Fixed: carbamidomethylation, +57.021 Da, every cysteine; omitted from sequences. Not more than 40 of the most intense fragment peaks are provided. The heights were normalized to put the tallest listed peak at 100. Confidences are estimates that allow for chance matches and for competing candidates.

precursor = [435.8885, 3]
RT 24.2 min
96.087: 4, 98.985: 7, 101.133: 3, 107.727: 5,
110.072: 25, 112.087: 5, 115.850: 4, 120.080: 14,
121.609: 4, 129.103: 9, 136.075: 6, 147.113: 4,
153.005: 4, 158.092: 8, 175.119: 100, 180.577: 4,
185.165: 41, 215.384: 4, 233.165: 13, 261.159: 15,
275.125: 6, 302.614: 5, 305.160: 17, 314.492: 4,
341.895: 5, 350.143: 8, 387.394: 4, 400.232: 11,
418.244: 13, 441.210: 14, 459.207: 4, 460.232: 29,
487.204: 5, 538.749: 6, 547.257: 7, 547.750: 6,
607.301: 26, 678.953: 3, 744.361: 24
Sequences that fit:
1. VIPDHHFPGMR (99%)
Chemical formula: C59H88N18O14S | Matched intensity: 66% | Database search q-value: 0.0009 | Source protein: Catalase (ASPBRDRAFT_35995, A0A1L9UYS1) | Organism: Aspergillus brasiliensis | Neutral mass: 1304.644 Da
Fragment ions:
96.087: 4 unknown, 98.985: 7 unknown, 101.133: 3 unknown, 107.727: 5 unknown,
110.072: 25 Imm-H, 112.087: 5 Imm-R-17, 115.850: 4 unknown, 120.080: 14 Imm-F,
121.609: 4 unknown, 129.103: 9 unknown, 136.075: 6 unknown, 147.113: 4 unknown,
153.005: 4 unknown, 158.092: 8 y1-17, 175.119: 100 y1, 180.577: 4 unknown,
185.165: 41 a2, 215.384: 4 unknown, 233.165: 13 unknown, 261.159: 15 unknown,
275.125: 6 internal-HH, 302.614: 5 unknown, 305.160: 17 unknown, 314.492: 4 unknown,
341.895: 5 unknown, 350.143: 8 internal-PDH, 387.394: 4 unknown, 400.232: 11 unknown,
418.244: 13 unknown, 441.210: 14 y7^2+, 459.207: 4 unknown, 460.232: 29 y4,
487.204: 5 internal-PDHH, 538.749: 6 unknown, 547.257: 7 y9^2+, 547.750: 6 unknown,
607.301: 26 y5, 678.953: 3 unknown, 744.361: 24 y6

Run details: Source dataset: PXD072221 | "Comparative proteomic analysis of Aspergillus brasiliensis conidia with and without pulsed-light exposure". Sample from Aspergillus brasiliensis CBS 101740. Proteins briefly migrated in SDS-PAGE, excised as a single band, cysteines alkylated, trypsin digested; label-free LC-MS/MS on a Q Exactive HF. Conditions of this sample: strain: CBS 101740; material: conidia; treatment: pulsed light; dose: 1.24 J/cm2. The protease here was trypsin. Instrument | Q Exactive HF.